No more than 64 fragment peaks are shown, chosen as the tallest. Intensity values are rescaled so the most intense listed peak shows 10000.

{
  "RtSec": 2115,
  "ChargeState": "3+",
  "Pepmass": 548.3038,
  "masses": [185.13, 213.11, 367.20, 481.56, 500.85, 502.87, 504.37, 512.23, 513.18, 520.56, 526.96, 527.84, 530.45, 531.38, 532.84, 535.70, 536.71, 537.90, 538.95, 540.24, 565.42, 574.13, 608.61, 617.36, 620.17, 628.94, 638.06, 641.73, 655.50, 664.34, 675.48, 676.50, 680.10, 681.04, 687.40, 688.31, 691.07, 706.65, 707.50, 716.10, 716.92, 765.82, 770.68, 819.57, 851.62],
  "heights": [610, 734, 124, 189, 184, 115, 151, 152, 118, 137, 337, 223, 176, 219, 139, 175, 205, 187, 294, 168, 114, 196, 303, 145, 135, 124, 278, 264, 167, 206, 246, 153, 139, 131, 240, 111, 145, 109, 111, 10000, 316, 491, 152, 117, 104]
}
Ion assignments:
- 638.06: y10++
- 687.40: y11++
- 716.10: y12++
- 213.11: b2
Ranking:
  LVGVELLYTHYHAK	90%
Elemental formula: C78H119N19O20; Theoretical neutral mass: 1641.8879 Da; Explained intensity: 59%; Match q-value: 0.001; Protein match: Uncharacterized protein (Tb06.3A7.700, Q585C7); Residues whose order the peaks leave open: L1-V2, E5-K14

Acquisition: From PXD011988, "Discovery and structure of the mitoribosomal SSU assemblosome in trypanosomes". The sample was obtained from Trypanosoma brucei brucei TREU927. Conditions of this sample: strain: TREU927; material: affinity-purified mitoribosomal small subunit assembly intermediate. Proteins were subjected to digestion with trypsin. Measured on LTQ Orbitrap Elite. Fragments were measured at unit resolution, so match them within 0.5 m/z.